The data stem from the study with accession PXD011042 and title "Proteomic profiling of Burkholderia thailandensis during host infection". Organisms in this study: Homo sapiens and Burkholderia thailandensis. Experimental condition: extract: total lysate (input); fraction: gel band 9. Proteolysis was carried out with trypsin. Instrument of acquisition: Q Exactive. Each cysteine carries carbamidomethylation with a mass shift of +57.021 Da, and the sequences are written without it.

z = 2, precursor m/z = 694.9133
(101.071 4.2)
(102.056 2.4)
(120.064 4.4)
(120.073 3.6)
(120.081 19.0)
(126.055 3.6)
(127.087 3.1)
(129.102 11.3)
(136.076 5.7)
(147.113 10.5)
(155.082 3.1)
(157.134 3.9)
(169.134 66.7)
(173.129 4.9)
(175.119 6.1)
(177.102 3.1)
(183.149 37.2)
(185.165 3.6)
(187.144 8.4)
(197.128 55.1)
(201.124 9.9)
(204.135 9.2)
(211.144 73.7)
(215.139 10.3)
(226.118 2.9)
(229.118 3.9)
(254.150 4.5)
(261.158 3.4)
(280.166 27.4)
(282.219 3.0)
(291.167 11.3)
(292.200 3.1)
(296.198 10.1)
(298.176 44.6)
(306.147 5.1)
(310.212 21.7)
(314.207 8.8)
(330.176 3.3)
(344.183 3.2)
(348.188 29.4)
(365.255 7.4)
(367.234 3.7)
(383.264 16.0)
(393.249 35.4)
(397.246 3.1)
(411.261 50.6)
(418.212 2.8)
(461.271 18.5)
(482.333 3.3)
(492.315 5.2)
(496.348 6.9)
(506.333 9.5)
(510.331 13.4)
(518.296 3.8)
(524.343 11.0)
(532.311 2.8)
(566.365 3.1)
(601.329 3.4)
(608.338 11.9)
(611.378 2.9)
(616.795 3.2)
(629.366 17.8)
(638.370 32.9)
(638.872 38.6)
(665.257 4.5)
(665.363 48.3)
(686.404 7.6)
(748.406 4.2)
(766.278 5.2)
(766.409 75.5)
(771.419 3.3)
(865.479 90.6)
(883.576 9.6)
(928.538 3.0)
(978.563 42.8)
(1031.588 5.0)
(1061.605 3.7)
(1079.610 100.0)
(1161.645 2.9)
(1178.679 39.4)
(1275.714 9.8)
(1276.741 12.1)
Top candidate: IPVTIVTGFLGSGK (prob. 99%)
Molecular formula: C65H109N15O18
Theoretical neutral mass: 1387.8075 Da
Precursor error: +3.3 ppm
Backbone bonds with an ion: 13 of 13
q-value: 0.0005
Source protein: Cobalamin biosynthesis protein CobW (cobW, A0AAW9D1Y4)
Residues: 4-17
Observed mass: 1387.812 Da
Fragment annotation:
147.11,y_1
204.14,y_2
291.17,y_3
348.19,y_4
461.27,y_5
608.34,y_6
665.36,y_7
766.41,y_8
865.48,y_9
978.56,y_10
1079.61,y_11
1178.68,y_12
638.37,y_13 2+
211.14,b_2
310.21,b_3
411.26,b_4
524.34,b_5
129.10,y_1-H2O
330.18,y_4-H2O
748.41,y_8-H2O
1061.61,y_11-H2O
1161.65,y_12-NH3
629.37,y_13-H2O 2+
292.20,b_3-H2O
393.25,b_4-H2O
506.33,b_5-H2O
183.15,a_2
282.22,a_3
383.26,a_4
496.35,a_5
686.40,parent-NH3 2+
169.13,int PV-CO
173.13,int VT-CO
187.14,int TI-CO
197.13,int PV
201.12,int VT
215.14,int TI
261.16,int FL
280.17,int PVT-H2O
296.20,int VTI-H2O
298.18,int PVT
306.15,int TGF
314.21,int VTI
510.33,int PVTIV
611.38,int PVTIVT
120.08,Imm-F
638.87,y_13 2+ 13C